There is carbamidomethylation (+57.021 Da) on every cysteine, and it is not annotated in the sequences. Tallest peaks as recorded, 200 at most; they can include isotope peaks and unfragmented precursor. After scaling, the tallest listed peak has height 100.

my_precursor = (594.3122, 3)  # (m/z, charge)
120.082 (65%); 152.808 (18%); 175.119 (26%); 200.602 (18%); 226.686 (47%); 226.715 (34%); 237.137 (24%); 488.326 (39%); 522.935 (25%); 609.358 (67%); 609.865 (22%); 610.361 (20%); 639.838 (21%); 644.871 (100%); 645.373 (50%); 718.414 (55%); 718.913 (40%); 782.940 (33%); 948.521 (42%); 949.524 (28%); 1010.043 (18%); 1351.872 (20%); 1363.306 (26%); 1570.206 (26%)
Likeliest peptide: ESEFALRPTFDLTVR, 99%
Modifications: none; Intensity explained: 68%; Bond coverage: 7 of 14; From protein: E3 ISG15--protein ligase HERC5 (HERC5, Q9UII4); Residues: 672-686; Protein's organism: Homo sapiens; Neutral mass: 1779.915 Da
Peak assignments: Imm-F 120.082; y1 175.119; y4 488.326; y10²⁺ 609.358; y10²⁺ 13C 609.865; y10²⁺ 13C2 610.361; y11²⁺ 644.871; y11²⁺ 13C 645.373; y12²⁺ 718.414; y12²⁺ 13C 718.913; y13²⁺ 782.940; y8 948.521; y8 13C 949.524

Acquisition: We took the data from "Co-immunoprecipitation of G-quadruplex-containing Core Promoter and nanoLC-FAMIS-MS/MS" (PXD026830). This sample is of Homo sapiens origin. The sample: strain: HEK293T; material: nuclear extract; extract: pull-down with biotinylated G4-containing core promoter DNA; treatment: vehicle (DMSO). The protease here was trypsin. The spectra come from Orbitrap Exploris 480, and fragmentation was by HCD.